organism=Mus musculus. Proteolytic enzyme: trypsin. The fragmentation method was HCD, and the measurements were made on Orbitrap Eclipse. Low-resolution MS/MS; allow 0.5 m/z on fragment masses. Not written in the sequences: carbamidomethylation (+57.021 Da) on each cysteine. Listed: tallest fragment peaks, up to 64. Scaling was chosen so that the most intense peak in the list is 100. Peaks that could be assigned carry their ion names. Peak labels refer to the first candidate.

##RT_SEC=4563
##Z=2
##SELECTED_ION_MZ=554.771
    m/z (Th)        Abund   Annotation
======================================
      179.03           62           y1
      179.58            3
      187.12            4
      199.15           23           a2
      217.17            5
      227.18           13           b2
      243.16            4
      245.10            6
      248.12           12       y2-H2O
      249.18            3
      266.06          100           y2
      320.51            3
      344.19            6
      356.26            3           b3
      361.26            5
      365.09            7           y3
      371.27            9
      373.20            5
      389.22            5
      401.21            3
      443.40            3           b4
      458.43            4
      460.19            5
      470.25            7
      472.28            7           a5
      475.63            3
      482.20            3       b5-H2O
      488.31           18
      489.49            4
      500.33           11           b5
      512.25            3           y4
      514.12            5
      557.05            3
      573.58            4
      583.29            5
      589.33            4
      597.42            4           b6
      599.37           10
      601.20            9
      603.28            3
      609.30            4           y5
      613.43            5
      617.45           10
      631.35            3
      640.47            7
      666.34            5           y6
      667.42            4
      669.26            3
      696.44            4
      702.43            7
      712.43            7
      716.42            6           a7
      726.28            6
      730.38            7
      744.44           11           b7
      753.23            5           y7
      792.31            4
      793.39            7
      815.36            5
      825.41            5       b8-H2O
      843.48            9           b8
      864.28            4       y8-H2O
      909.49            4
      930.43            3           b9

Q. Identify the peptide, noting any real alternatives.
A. ILESGPFVSC, 99%

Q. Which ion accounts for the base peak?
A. Ion y2 is the peak at m/z 266.06: the last 2 residues (SC), charge 1+.